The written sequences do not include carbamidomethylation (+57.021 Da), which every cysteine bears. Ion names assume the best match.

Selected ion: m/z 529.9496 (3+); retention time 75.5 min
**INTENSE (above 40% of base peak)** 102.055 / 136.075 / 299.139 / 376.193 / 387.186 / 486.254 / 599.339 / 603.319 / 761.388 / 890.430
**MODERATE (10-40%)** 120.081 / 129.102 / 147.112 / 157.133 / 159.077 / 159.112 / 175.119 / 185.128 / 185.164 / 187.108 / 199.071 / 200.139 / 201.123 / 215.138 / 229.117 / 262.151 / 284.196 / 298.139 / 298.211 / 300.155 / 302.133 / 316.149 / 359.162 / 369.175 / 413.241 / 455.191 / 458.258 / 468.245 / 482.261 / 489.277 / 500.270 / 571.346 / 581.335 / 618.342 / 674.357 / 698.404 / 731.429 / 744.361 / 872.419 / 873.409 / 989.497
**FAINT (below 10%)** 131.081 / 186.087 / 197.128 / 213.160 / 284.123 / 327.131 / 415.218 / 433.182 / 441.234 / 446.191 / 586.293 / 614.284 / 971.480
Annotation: [(175.119, "y1"), (262.151, "y2"), (376.193, "y3"), (489.277, "y4"), (603.319, "y5"), (674.357, "y6"), (761.388, "y7"), (890.430, "y8"), (989.497, "y9"), (187.108, "b2"), (302.133, "b3"), (415.218, "b4"), (486.254, "b5"), (599.339, "b6"), (698.404, "b7"), (359.162, "y3-NH3"), (586.293, "y5-NH3"), (744.361, "y7-NH3"), (872.419, "y8-H2O"), (873.409, "y8-NH3"), (971.480, "y9-H2O"), (284.123, "b3-H2O"), (468.245, "b5-H2O"), (159.112, "a2"), (458.258, "a5"), (571.346, "a6"), (131.081, "SA-CO internal"), (157.133, "LA-CO internal"), (159.077, "SA internal"), (185.128, "LA internal"), (185.164, "LV-CO internal"), (186.087, "AN internal"), (201.123, "DL-CO internal"), (213.160, "LV internal"), (229.117, "DL internal"), (284.196, "ALV internal"), (298.139, "SDL-H2O internal"), (298.211, "LAL internal"), (300.155, "DLA internal"), (316.149, "SDL internal"), (387.186, "SDLA internal"), (413.241, "DLAL internal"), (102.055, "imm(E)")]
Proposed peptides:
1. VSDLALVESANINSR | secure, 99%
PTMs: none
Chemical formula: C66H114N20O25
Calculated mass: 1586.8264 Da
Intensity explained: 74%
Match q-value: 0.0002
Precursor neutral mass: 1586.827 Da
Stretches of unproven order: V1-S2

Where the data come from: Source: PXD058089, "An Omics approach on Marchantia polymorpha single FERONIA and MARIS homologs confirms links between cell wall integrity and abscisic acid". In terms of species, the sample is from Marchantia polymorpha. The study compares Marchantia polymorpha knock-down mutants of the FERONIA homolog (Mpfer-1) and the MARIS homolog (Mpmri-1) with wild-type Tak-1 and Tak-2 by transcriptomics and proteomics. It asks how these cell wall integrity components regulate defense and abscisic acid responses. Conditions of this sample: run type: fraction series; material: thallus with rhizoids; pooled conditions: Tak-1, Tak-2, Mpfer-1, Mpmri-1; extract: strong cation exchange fractionation; fraction: SCX fraction 5. Digestion was done with trypsin. The peptide ions were fragmented by HCD; the mass spectrometer was Q Exactive Plus.